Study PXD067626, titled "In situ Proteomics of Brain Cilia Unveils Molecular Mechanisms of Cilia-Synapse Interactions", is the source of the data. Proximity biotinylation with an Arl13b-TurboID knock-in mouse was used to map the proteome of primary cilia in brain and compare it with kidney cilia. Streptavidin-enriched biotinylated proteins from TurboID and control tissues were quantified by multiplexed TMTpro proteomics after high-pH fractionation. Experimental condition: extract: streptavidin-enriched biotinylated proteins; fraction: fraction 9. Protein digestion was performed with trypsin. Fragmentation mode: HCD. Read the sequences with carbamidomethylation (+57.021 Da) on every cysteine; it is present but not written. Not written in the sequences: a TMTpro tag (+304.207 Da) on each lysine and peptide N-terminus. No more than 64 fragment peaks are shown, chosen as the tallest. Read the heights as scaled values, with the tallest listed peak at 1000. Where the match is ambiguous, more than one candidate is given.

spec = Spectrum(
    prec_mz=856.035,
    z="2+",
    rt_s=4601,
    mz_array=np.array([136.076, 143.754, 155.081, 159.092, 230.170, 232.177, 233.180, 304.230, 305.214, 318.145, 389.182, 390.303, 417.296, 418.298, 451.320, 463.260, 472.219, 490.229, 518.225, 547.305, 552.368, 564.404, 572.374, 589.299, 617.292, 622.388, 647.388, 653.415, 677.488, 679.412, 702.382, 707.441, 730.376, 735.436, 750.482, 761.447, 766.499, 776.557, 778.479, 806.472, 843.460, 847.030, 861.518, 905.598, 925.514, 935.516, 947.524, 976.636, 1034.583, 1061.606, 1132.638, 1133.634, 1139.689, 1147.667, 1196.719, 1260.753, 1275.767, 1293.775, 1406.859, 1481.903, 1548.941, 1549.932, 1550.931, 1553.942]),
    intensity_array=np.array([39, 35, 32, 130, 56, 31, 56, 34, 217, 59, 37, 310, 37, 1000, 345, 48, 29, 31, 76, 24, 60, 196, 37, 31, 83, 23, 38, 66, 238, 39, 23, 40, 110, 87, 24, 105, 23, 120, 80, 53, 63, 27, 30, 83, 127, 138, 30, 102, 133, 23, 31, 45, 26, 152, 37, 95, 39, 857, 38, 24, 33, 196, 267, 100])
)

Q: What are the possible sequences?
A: LPGYAEVLLK, probability 99%

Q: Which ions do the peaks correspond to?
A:
418.298: b1
1293.775: y9
451.320: y1
390.303: a1
677.488: y3
305.214: cleaved tag
564.404: y2
1147.667: b8
935.516: b6
1034.583: b7
776.557: y4
976.636: y6
1260.753: b9
735.436: b4
617.292: int PGYAEV
905.598: y5
778.479: a5
518.225: int PGYAE
318.145: int PGY
806.472: b5
707.441: a4
136.076: imm Y
1275.767: y9-H2O
647.388: y9^2+
572.374: b3
1196.719: y8
389.182: int PGYA
155.081: int PG
847.030: precursor-H2O^2+

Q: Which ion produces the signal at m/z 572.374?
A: The signal at m/z 572.374 corresponds to b3, namely the first 3 residues (LPG), charge 1+.